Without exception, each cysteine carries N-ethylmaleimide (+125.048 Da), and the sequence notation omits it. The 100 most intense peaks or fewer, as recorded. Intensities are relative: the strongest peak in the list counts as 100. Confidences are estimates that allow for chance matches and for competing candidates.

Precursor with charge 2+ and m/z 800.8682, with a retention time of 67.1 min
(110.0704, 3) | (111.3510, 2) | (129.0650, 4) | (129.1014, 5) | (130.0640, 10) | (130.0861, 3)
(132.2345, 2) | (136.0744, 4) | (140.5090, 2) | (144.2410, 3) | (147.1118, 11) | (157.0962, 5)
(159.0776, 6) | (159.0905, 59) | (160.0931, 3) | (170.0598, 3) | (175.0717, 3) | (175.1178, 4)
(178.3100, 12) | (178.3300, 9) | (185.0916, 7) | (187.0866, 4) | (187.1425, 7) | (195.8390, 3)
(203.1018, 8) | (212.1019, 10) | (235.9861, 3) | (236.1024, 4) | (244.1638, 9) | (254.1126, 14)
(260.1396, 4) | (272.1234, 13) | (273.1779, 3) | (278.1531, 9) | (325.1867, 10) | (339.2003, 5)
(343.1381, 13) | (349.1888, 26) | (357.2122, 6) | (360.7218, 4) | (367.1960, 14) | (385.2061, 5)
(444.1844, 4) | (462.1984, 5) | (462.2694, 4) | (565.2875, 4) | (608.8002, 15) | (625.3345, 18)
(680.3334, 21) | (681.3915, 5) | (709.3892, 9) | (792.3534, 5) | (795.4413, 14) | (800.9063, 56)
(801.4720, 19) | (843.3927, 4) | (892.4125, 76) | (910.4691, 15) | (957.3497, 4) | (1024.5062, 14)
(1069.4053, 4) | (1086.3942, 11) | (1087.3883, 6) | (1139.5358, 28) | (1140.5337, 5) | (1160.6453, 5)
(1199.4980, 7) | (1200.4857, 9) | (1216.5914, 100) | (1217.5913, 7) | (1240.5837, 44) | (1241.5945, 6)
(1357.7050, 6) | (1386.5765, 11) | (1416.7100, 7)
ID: SSWTDNDGIYIAMK (near certain, 99%)
Molecular formula: C70H105N17O24S | Cleavages seen: 11 of 13 | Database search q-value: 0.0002 | Neutral mass: 1599.722 Da | Order not shown by the fragments: G8-I9
Peaks accounted for: 129.1014 = y1-H2O, 130.0861 = y1-NH3, 136.0744 = imm Y, 147.1118 = y1, 159.0905 = imm W, 160.0931 = imm W iso1, 175.0717 = b2, 260.1396 = y2-H2O, 278.1531 = y2, 343.1381 = b3-H2O, 349.1888 = y3, 444.1844 = b4-H2O, 462.1984 = b4, 462.2694 = y4, 625.3345 = y5, 792.3534 = p-NH3^2, 795.4413 = y7, 910.4691 = y8, 1024.5062 = y9, 1139.5358 = y10, 1140.5337 = y10 iso1, 1240.5837 = y11, 1241.5945 = y11 iso1

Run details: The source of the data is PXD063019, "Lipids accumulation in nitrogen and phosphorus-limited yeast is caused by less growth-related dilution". Species in the dataset: Yarrowia lipolytica and Rhodotorula toruloides. Recorded for this sample: strain: IFO0880; material: cells; method: label-free data-dependent acquisition, Orbitrap Fusion Lumos. The proteins were cleaved with trypsin. The spectra were recorded with HCD fragmentation.